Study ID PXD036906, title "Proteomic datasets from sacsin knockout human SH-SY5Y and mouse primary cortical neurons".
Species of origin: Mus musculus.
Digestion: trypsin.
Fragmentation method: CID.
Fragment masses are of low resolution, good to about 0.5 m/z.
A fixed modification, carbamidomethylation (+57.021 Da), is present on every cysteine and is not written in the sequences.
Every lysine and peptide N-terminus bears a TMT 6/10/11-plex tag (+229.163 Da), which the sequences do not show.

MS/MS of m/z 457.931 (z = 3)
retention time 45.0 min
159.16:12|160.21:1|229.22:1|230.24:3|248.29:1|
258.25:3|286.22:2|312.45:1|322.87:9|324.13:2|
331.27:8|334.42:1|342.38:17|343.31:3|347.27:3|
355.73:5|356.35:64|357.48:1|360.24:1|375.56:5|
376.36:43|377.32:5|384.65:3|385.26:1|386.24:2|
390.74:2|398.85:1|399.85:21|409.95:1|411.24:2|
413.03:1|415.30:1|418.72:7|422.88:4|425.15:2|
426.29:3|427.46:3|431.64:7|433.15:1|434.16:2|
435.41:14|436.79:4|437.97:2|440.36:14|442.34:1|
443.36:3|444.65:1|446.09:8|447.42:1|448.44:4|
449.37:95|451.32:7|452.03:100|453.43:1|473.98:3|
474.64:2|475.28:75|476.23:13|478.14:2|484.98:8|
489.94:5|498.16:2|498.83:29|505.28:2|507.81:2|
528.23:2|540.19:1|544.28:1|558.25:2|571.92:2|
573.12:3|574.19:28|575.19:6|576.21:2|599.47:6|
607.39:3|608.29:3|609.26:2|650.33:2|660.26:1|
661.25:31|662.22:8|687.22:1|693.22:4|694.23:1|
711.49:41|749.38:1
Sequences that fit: {"SAADHWVK": 0.95}
Calculated mass: 1370.7712 Da; Cleavages seen: 5 of 7; From protein: WD repeat and FYVE domain-containing protein 3 (Wdfy3, Q6VNB8); Location: 3428-3435; Taxon: Mus musculus; Neutral mass: 1370.771 Da; Order taken from the database: A2-D4
Labelled peaks: 452.03 -> parent-H2O³⁺, 449.37 -> b6²⁺, 475.28 -> y2, 356.35 -> b5²⁺, 376.36 -> y1, 711.49 -> b5, 661.25 -> y3, 498.83 -> b7²⁺, 574.19 -> b4, 399.85 -> y4²⁺, 440.36 -> b6-H2O²⁺, 476.23 -> y2+i, 159.16 -> Imm-W, 662.22 -> y3+i, 575.19 -> b4+i, 377.32 -> y1+i, 528.23 -> y7²⁺